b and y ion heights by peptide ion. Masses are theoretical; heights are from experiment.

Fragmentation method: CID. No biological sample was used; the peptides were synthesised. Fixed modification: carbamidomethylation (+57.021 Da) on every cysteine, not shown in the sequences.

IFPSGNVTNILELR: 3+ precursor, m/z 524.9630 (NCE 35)
1043.5520 <39> b10
930.4680 <104> b9
858.5043 <65> y7
816.4250 <39> b8
757.4567 <182> y6
730.3988 <78> y13^2+
715.3774 <143> b7
656.8646 <999> y12^2+
643.4138 <208> y5
616.3090 <78> b6
564.8222 <39> y10^2+
536.3115 <52> y9^2+
530.3297 <532> y4
502.2660 <104> b5
479.2900 <65> y8^2+
445.2445 <39> b4
429.7558 <91> y7^2+
417.2456 <260> y3
379.2320 <91> y6^2+
358.2125 <52> b3
322.2105 <39> y5^2+
288.2030 <143> y2
265.6685 <26> y4^2+
261.1598 <260> b2
175.1190 <26> y1

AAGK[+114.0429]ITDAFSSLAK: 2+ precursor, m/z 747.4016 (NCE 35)
1351.7216 <10> y12
1347.6903 <50> b13
1276.6532 <40> b12
1163.5691 <20> b11
1076.5371 <40> b10
1052.5623 <799> y10
989.5051 <90> b9
939.4782 <999> y9
842.4366 <70> b8
838.4305 <250> y8
771.3995 <80> b7
723.4036 <190> y7
711.8830 <70> y13^2+
676.3644 <629> y12^2+
674.3488 <10> b13^2+
656.3726 <110> b6
652.3665 <150> y6
647.8537 <180> y11^2+
638.8303 <40> b12^2+
582.2882 <50> b11^2+
555.3250 <350> b5
505.2980 <150> y5
442.2408 <270> b4
418.2660 <60> y4
331.2340 <20> y3

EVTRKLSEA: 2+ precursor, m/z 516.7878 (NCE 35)
943.5208 <14> b8
814.4781 <319> b7
804.4574 <652> y7
727.4461 <999> b6
703.4097 <125> y6
614.3621 <416> b5
547.3086 <153> y5
486.2671 <291> b4
472.2640 <985> b8^2+
452.2665 <958> y8^2+
419.2137 <111> y4
407.7427 <125> b7^2+
402.7323 <486> y7^2+
364.2267 <111> b6^2+
352.2085 <28> y6^2+
330.1660 <55> b3
307.6847 <14> b5^2+
306.1296 <333> y3
229.1183 <83> b2
219.0975 <125> y2

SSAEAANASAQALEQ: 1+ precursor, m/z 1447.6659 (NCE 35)
1301.5968 <999> b14
1273.6019 <140> y13
1202.5648 <50> y12
1172.5542 <669> b13
1073.5222 <50> y11
1059.4701 <420> b12
1002.4850 <80> y10
988.4330 <290> b11
931.4479 <160> y9
860.3745 <130> b10
817.4050 <40> y8
789.3373 <60> b9
746.3679 <70> y7
702.3053 <60> b8
659.3359 <60> y6
631.2682 <20> b7
588.2988 <50> y5
460.2402 <20> y4

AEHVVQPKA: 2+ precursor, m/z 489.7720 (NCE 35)
778.4570 <70> y7
761.3940 <80> b7
664.3413 <350> b6
641.3981 <160> y6
542.3297 <200> y5
536.2827 <120> b5
454.2534 <220> y8^2+
445.2481 <320> b8^2+
443.2613 <60> y4
437.2143 <310> b4
389.7321 <999> y7^2+
381.2007 <90> b7^2+
338.1459 <160> b3
315.2027 <250> y3
218.1499 <30> y2
201.0870 <20> b2

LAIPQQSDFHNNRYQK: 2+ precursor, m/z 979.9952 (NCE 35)
1661.7778 <60> y13
1436.6665 <20> y11
1365.6545 <10> b12
1308.6080 <50> y10
1251.6117 <20> b11
1221.5759 <30> y9
1137.5687 <40> b10
1106.5490 <250> y8
959.4806 <60> y7
923.4532 <20> y15^2+
906.9424 <120> b15^2+
887.9346 <130> y14^2+
853.4414 <40> b8
842.9131 <20> b14^2+
831.3926 <999> y13^2+
822.4217 <300> y6
718.8369 <10> y11^2+
708.3787 <20> y5
683.3309 <30> b12^2+
594.3358 <10> y4

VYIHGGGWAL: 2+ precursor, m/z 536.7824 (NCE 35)
973.4890 <30> y9
941.4628 <539> b9
870.4257 <380> b8
810.4257 <250> y8
697.3416 <70> y7
684.3464 <50> b7
627.3250 <30> b6
560.2827 <50> y6
513.2820 <180> b4
503.2613 <10> y5
487.2481 <20> y9^2+
471.2350 <999> b9^2+
435.7165 <70> b8^2+
389.2183 <20> y3
376.2231 <20> b3
263.1390 <90> b2
203.1390 <150> y2

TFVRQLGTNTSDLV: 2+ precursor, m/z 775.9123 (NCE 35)
1320.6543 <132> b12
1302.7012 <24> y12
1205.6273 <72> b11
1203.6328 <72> y11
1118.5953 <120> b10
1047.5317 <48> y10
1017.5476 <132> b9
919.4731 <60> y9
903.5047 <193> b8
806.3890 <205> y8
802.4570 <120> b7
749.3676 <156> y7
745.4355 <578> b6
725.3884 <72> y13^2+
717.3728 <999> b13^2+
660.8307 <505> b12^2+
651.8542 <265> y12^2+
648.3199 <60> y6
632.3515 <108> b5
603.3173 <36> b11^2+
602.3200 <24> y11^2+
559.8013 <72> b10^2+
534.2770 <48> y5
504.2929 <72> b4
433.2293 <36> y4
348.1918 <36> b3
249.1234 <24> b2
231.1703 <12> y2

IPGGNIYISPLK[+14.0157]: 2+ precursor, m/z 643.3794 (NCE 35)
1172.6674 <30> y11
1125.6302 <10> b11
1075.6146 <120> y10
1018.5931 <20> y9
961.5717 <20> y8
847.5287 <40> y7
828.4614 <20> b8
734.4447 <180> y6
715.3774 <30> b7
586.8373 <999> y11^2+
571.3813 <60> y5
552.3140 <20> b6
458.2973 <80> y4
439.2299 <30> b5
371.2653 <30> y3

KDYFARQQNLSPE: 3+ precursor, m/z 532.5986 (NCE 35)
724.8677 <70> b12^2+
676.8333 <999> y11^2+
676.3413 <450> b11^2+
632.8253 <90> b10^2+
576.2833 <20> b9^2+
445.2293 <20> y4
332.1452 <50> y3
245.1132 <350> y2